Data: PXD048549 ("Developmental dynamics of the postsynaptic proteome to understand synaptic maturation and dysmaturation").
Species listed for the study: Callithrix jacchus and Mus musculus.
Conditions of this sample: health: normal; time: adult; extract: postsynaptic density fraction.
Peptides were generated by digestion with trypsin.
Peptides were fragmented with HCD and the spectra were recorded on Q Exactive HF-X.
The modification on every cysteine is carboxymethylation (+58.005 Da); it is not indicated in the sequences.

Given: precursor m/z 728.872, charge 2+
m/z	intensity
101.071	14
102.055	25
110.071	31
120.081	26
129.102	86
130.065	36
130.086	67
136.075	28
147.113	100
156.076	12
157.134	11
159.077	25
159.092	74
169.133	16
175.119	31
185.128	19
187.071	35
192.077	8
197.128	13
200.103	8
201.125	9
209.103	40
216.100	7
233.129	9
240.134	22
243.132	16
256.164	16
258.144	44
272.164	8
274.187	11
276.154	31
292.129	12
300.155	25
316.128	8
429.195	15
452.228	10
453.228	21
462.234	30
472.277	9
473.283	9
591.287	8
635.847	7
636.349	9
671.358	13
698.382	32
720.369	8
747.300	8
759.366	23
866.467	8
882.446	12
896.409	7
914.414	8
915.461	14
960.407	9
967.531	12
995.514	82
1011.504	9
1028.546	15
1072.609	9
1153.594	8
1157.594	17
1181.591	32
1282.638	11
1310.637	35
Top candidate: DALELRPAEWEK, 99%
Modified residues: none | Calculated monoisotopic mass: 1455.7358 Da | Matched intensity: 65% | Backbone bonds with an ion: 10 of 11
Annotation: 147.113 [y1]; 276.154 [y2]; 462.234 [y3]; 759.366 [y6]; 915.461 [y7]; 1028.546 [y8]; 1157.594 [y9]; 635.847 [y10++]; 671.358 [y11++]; 187.071 [b2]; 300.155 [b3]; 429.195 [b4]; 698.382 [b6]; 866.467 [b8]; 995.514 [b9]; 1181.591 [b10]; 1310.637 [b11]; 129.102 [y1-H2O]; 130.086 [y1-NH3]; 258.144 [y2-H2O]; 159.077 [a2]; 1153.594 [a10]; 1282.638 [a11]; 157.134 [internal AL-CO]; 185.128 [internal AL]; 243.132 [internal LE]; 316.128 [internal EW]; 102.055 [imm. E]; 159.092 [imm. W]; 636.349 [y10++ isotope]